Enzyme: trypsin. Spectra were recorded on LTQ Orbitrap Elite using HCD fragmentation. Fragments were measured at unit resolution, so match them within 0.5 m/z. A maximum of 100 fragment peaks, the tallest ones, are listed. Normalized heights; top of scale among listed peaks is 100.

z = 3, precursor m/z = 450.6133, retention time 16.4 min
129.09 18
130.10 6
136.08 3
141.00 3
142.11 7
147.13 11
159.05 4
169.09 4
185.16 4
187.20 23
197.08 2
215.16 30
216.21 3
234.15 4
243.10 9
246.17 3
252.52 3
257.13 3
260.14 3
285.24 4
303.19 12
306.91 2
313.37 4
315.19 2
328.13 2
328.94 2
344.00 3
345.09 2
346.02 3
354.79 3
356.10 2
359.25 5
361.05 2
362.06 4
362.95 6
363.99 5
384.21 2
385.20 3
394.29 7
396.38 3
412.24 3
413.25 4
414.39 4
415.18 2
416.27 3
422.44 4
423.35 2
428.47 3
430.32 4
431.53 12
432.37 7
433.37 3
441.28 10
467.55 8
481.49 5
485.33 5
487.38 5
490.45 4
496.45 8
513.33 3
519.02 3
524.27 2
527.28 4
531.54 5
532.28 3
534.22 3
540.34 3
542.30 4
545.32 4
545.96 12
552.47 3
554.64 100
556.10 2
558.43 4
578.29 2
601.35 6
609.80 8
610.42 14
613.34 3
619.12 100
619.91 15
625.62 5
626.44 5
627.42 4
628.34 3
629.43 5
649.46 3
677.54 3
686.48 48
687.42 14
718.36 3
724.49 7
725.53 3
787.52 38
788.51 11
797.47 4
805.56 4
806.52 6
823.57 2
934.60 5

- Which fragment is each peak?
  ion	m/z
y1 +K	147.13
y2 +V	246.17
y3 +G	303.19
y7	724.49
y8 +V	823.57
y11(2+) +AGR	554.64
y12(2+) +E	619.12
b2 +IE	243.10
b5 +AGR	527.28
y1-18	129.09
y12-18(2+)	609.80
a2	215.16
y7 M+1	725.53

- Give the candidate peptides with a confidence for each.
  IEAGRVPPVKGVK 0.99

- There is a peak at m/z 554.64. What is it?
  The peak at m/z 554.64 is the ion y11(2+), which here means the last 11 residues (AGRVPPVKGVK), charge 2+.

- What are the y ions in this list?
  y1, y2, y3, y7, y8, y11 and y12.

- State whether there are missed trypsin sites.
  2, located after R5 and K10.

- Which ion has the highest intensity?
  At m/z 554.64: y11(2+), corresponding to the last 11 residues (AGRVPPVKGVK), charge 2+.